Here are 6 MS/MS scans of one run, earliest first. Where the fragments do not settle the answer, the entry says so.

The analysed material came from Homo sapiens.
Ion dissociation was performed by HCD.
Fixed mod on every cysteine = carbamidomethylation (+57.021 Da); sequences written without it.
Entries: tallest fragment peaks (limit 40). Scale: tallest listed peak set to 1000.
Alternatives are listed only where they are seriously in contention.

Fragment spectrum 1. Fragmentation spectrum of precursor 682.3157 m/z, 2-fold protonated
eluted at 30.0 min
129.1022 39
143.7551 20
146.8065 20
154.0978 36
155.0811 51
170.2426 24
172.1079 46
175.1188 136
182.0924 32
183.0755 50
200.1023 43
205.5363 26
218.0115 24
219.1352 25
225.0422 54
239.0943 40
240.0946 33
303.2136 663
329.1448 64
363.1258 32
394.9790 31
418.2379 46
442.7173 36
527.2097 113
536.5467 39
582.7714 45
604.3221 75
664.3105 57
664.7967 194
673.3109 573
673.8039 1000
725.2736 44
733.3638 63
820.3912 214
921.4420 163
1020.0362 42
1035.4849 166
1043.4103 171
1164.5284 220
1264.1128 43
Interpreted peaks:
- 172.1079: a2
- 175.1188: y1
- 182.0924: b2-H2O
- 183.0755: b2-NH3
- 200.1023: b2
- 303.2136: y2
- 329.1448: b3
- 418.2379: y3
- 527.2097: b5-NH3
- 582.7714: y9^2
- 604.3221: y4
- 673.3109: precursor-H2O^2
- 673.8039: precursor-NH3^2
- 733.3638: y5
- 820.3912: y6
- 921.4420: y7
- 1035.4849: y8
- 1043.4103: b9-H2O
- 1164.5284: y9
Putative peptide: QAENTSEWDKR
Confidence: confident

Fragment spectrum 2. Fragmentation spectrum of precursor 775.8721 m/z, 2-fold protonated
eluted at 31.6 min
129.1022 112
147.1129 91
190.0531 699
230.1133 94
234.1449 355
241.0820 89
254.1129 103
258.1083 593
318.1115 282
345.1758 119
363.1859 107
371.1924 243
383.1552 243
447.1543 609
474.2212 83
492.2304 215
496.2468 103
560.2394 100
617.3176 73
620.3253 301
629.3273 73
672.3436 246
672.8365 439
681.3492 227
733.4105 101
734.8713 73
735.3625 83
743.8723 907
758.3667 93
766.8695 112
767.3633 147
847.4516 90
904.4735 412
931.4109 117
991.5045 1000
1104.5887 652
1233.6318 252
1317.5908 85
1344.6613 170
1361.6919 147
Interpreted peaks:
- 129.1022: y1-H2O
- 147.1129: y1
- 190.0531: b1
- 230.1133: QE-CO internal
- 234.1449: y2
- 254.1129: b2-CH4SO
- 258.1083: QE internal
- 318.1115: b2
- 345.1758: y3-H2O
- 363.1859: y3
- 371.1924: QEL internal
- 383.1552: b3-CH4SO
- 447.1543: b3
- 474.2212: y4-H2O
- 492.2304: y4
- 560.2394: b4
- 617.3176: y11^2
- 620.3253: y5
- 672.3436: y12-H2O^2
- 672.8365: y12-NH3^2
- 681.3492: y12^2
- 733.4105: y6
- 743.8723: precursor-CH4SO^2
- 766.8695: precursor-H2O^2
- 767.3633: precursor-NH3^2
- 847.4516: y7
- 904.4735: y8
- 931.4109: b8
- 991.5045: y9
- 1104.5887: y10
- 1233.6318: y11
- 1317.5908: b11
- 1344.6613: y12-NH3
- 1361.6919: y12
Putative peptide: [Acetyl]-M[Oxidation]QELSGNIKEESK
Confidence: confident

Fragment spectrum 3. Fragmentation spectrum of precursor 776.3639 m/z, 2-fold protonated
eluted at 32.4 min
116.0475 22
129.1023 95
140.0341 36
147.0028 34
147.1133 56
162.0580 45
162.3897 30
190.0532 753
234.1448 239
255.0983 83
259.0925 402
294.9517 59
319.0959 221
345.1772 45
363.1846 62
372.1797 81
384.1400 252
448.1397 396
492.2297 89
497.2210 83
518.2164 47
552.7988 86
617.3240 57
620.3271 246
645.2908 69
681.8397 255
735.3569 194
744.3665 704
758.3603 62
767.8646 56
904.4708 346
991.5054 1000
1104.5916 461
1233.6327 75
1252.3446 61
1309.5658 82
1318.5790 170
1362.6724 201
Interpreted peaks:
- 129.1023: y1-H2O
- 147.1133: y1
- 234.1448: y2
- 259.0925: EE internal
- 345.1772: y3-H2O
- 363.1846: y3
- 492.2297: y4
- 552.7988: y10^2
- 617.3240: y11^2
- 620.3271: y5
- 744.3665: precursor-CH4SO^2
- 767.8646: precursor-NH3^2
- 904.4708: y8
- 991.5054: y9
- 1104.5916: y10
- 1233.6327: y11
- 1318.5790: b11
Putative peptide: [Carbamyl]-M[Oxidation]QELSGNIKEESK
Confidence: probable

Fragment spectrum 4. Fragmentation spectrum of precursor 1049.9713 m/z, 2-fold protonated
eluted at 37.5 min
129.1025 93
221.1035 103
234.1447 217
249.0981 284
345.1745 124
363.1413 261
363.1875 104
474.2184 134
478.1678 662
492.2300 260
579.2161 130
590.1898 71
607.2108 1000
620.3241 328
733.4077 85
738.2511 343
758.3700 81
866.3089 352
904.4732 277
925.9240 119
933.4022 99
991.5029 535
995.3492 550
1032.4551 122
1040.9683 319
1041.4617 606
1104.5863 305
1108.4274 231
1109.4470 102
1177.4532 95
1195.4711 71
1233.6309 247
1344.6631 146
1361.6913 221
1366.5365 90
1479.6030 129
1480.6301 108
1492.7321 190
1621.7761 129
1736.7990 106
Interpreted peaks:
- 129.1025: y1-H2O
- 221.1035: a2
- 234.1447: y2
- 249.0981: b2
- 345.1745: y3-H2O
- 363.1413: b3
- 363.1875: y3
- 474.2184: y4-H2O
- 478.1678: b4
- 492.2300: y4
- 579.2161: a5
- 590.1898: b5-NH3
- 607.2108: b5
- 620.3241: y5
- 733.4077: y6
- 738.2511: b6
- 866.3089: b7
- 904.4732: y8
- 925.9240: y16^2
- 933.4022: b16^2
- 991.5029: y9
- 995.3492: b8
- 1040.9683: precursor-H2O^2
- 1041.4617: precursor-NH3^2
- 1104.5863: y10
- 1108.4274: b9
- 1177.4532: b10-H2O
- 1195.4711: b10
- 1233.6309: y11
- 1344.6631: y12-NH3
- 1361.6913: y12
- 1366.5365: b12
- 1479.6030: b13
- 1492.7321: y13
- 1621.7761: y14
- 1736.7990: y15
Putative peptide: [Gln->pyro-Glu]-QHNDEMQELSGNIKEESK
Confidence: confident

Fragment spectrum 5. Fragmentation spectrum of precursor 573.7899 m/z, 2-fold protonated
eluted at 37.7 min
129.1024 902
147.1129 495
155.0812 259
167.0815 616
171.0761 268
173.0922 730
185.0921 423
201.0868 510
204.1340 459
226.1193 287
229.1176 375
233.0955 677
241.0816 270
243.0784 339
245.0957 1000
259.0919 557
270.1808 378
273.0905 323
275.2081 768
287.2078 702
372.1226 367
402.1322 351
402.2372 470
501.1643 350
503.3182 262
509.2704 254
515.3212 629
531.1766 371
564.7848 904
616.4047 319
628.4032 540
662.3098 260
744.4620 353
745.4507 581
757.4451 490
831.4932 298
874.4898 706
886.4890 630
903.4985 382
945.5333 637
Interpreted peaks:
- 129.1024: y1-H2O
- 147.1129: y1
- 204.1340: y2
- 564.7848: precursor-H2O^2
Putative peptide: [Carbamyl]-SAAEEILDAGK
Confidence: possible

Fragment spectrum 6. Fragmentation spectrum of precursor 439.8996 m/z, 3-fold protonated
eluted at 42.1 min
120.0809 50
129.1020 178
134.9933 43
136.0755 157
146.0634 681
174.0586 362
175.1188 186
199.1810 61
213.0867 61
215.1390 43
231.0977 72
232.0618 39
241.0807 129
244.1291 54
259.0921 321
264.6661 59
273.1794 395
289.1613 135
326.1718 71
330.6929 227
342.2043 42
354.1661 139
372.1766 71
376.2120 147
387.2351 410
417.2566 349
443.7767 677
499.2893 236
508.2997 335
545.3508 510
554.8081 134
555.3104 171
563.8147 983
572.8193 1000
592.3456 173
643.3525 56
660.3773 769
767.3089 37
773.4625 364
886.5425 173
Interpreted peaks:
- 146.0634: a1
- 174.0586: b1
- 175.1188: y1
- 231.0977: EE-CO internal
- 241.0807: EE-H2O internal
- 244.1291: DK internal
- 259.0921: EE internal
- 264.6661: y4-NH3^2
- 273.1794: y4^2
- 289.1613: y2
- 330.6929: y5^2
- 342.2043: LLD internal
- 354.1661: EEL-H2O internal
- 372.1766: EEL internal
- 387.2351: y6^2
- 417.2566: y3
- 443.7767: y7^2
- 499.2893: y8-H2O^2
- 508.2997: y8^2
- 545.3508: y4
- 563.8147: y9-H2O^2
- 572.8193: y9^2
- 643.3525: y5-NH3
- 660.3773: y5
- 773.4625: y6
- 886.5425: y7
Putative peptide: [Acetyl]-MEELLDKKNR
Confidence: confident